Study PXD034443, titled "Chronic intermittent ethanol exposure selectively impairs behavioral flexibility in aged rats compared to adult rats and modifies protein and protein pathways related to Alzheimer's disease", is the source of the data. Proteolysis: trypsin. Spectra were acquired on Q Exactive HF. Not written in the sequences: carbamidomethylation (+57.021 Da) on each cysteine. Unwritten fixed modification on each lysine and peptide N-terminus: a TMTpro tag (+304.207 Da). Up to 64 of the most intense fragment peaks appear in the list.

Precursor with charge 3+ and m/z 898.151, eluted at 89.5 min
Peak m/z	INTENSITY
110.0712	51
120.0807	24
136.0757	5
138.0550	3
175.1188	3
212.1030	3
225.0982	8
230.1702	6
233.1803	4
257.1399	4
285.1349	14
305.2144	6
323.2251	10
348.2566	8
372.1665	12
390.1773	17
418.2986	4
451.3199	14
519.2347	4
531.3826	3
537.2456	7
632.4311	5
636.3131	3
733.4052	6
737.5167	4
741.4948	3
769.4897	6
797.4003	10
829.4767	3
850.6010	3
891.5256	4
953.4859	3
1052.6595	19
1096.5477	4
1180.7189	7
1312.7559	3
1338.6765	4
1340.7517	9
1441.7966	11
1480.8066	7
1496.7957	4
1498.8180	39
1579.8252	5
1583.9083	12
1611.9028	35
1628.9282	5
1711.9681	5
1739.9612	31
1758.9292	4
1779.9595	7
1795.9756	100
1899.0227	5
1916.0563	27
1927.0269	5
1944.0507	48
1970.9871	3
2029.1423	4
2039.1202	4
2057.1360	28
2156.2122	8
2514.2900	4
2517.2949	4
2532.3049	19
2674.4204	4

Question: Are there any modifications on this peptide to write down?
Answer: Nope.

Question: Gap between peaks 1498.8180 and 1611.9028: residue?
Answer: Observed 113.0848, residue mass 113.0841, matched to leucine or isoleucine (L/I).

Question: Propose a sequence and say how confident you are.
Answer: KLSDQCTGLQGFLVFHSF
Estimated probability: 0.99

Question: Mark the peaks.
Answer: y3 at 390.1773, y4 at 537.2456, y5 at 636.3131, y8 at 953.4859, b1 at 737.5167, b2 at 850.6010, b4 at 1052.6595, b5 at 1180.7189, b6 at 1340.7517, b7 at 1441.7966, b8 at 1498.8180, b9 at 1611.9028, b10 at 1739.9612, b12 at 1944.0507, b13 at 2057.1360, b14 at 2156.2122, y3-H2O at 372.1665, y4-H2O at 519.2347, b8-H2O at 1480.8066, b11-NH3 at 1779.9595, b12-NH3 at 1927.0269, b13-H2O at 2039.1202, a6 at 1312.7559, a9 at 1583.9083, a10 at 1711.9681, a12 at 1916.0563, a13 at 2029.1423, int HS at 225.0982, int FH-CO at 257.1399, int FH at 285.1349, H immonium at 110.0712, F immonium at 120.0807, tag ion at 305.2144

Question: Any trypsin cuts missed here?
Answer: The number of missed sites is 1: after K1.

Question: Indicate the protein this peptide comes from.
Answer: Tubulin alpha-4A chain (Tuba4a, Q5XIF6), residues 124 to 141.